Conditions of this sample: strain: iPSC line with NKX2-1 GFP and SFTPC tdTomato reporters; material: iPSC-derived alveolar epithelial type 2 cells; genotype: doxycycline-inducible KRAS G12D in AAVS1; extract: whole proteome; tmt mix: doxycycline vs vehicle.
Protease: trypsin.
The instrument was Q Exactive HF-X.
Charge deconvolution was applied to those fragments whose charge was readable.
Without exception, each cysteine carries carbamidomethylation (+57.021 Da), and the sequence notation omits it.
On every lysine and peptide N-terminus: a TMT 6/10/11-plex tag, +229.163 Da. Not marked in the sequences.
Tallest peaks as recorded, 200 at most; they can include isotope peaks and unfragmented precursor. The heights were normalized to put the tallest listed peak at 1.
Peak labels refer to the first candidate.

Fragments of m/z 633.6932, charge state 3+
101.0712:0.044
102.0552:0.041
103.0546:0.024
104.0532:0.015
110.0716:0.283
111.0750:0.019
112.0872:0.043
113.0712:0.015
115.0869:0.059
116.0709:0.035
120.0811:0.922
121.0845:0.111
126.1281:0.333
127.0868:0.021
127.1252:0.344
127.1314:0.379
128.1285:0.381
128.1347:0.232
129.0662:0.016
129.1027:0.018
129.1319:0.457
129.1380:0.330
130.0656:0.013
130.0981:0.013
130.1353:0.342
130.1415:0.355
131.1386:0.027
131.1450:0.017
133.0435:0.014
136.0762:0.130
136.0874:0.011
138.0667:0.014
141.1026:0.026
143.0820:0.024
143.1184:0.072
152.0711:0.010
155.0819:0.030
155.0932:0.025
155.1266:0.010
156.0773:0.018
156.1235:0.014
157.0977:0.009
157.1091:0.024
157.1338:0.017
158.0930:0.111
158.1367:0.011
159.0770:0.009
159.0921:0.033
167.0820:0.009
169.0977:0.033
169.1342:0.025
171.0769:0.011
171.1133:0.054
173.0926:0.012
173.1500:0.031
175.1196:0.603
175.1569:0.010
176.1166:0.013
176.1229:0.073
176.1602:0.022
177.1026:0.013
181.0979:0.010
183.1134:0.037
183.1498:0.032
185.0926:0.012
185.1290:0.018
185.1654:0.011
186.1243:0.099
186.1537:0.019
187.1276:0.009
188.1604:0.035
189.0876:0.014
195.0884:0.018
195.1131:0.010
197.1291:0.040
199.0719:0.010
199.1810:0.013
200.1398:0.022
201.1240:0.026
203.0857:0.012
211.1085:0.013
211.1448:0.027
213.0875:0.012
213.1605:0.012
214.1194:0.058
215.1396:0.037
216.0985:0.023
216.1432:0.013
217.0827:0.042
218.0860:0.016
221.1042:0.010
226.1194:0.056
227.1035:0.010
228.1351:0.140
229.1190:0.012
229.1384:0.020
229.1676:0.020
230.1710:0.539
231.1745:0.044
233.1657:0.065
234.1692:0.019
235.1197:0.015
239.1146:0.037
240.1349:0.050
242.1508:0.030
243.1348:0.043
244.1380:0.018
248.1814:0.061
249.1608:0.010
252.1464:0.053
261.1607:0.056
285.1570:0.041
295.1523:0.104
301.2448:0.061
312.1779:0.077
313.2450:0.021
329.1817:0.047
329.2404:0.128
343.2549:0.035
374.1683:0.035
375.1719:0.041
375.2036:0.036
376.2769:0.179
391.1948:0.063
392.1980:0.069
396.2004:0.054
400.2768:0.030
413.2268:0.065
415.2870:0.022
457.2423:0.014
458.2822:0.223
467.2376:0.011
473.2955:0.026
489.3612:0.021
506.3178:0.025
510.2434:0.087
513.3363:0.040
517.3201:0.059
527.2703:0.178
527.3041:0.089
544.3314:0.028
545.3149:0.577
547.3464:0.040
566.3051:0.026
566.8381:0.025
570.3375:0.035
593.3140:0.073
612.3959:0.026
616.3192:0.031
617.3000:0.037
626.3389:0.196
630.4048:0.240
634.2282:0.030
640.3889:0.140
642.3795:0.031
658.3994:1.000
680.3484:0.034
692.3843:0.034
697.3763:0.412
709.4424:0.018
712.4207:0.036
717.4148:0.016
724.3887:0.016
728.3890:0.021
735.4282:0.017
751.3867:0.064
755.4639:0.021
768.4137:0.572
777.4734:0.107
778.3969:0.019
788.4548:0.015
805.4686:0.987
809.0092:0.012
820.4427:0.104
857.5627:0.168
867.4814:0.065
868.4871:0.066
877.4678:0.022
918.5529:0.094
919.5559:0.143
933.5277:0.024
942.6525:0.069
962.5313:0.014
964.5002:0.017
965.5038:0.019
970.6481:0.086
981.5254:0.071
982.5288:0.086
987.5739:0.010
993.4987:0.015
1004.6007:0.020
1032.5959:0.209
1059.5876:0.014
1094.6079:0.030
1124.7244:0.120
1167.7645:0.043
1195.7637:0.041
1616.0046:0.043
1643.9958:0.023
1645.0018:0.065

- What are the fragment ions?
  [(658.40, "b4"), (805.47, "b5"), (120.08, "immonium F"), (175.12, "y1"), (545.31, "b3"), (768.41, "y7"), (230.17, "cleaved tag"), (129.13, "reporter ion"), (697.38, "y6"), (128.13, "reporter ion"), (127.13, "reporter ion"), (130.14, "reporter ion"), (127.13, "reporter ion"), (130.14, "reporter ion"), (126.13, "reporter ion"), (129.14, "reporter ion"), (110.07, "immonium H"), (630.40, "a4"), (128.13, "reporter ion"), (458.28, "b2"), (1032.60, "b7"), (626.34, "y5"), (527.27, "y4"), (228.14, "internal LN"), (640.39, "b4-H2O"), (329.24, "b1"), (121.08, "immonium F+i"), (158.09, "y1-NH3"), (777.47, "a5"), (295.15, "y2-NH3"), (186.12, "internal NV-CO"), (918.55, "b6"), (527.30, "b3-H2O"), (510.24, "y4-NH3"), (982.53, "y9+i"), (312.18, "y2"), (176.12, "y1+i"), (143.12, "internal VA-CO"), (981.53, "y9"), (868.49, "y8+i"), (867.48, "y8"), (233.17, "internal IF-CO"), (413.23, "y3"), (751.39, "y7-NH3"), (301.24, "a1"), (517.32, "a3"), (115.09, "internal AA-CO"), (214.12, "internal NV"), (261.16, "internal IF"), (171.11, "internal VA"), (396.20, "y3-NH3"), (231.17, "cleaved tag+i"), (112.09, "immonium R-NH3"), (217.08, "internal ES"), (102.06, "immonium E"), (285.16, "internal NVA"), (239.11, "internal TH"), (183.11, "internal SI-H2O"), (375.20, "internal FLN"), (680.35, "y6-NH3"), (1094.61, "y10"), (242.15, "internal VAA"), (131.14, "reporter ion"), (201.12, "internal SI"), (157.11, "y1-H2O"), (143.08, "internal AA"), (216.10, "internal NT"), (200.14, "internal LN-CO"), (1004.60, "a7"), (229.14, "internal LN+i"), (234.17, "internal IF-CO+i"), (965.50, "y9-NH3+i"), (111.08, "immonium H+i"), (964.50, "y9-NH3"), (131.15, "reporter ion"), (218.09, "internal ES+i"), (189.09, "internal ES-CO"), (221.10, "internal TH-H2O"), (199.07, "internal ES-H2O"), (187.13, "internal NV-CO+i")]

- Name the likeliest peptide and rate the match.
  VESIFLNVAAVNTHR
Estimated confidence: confident, 99%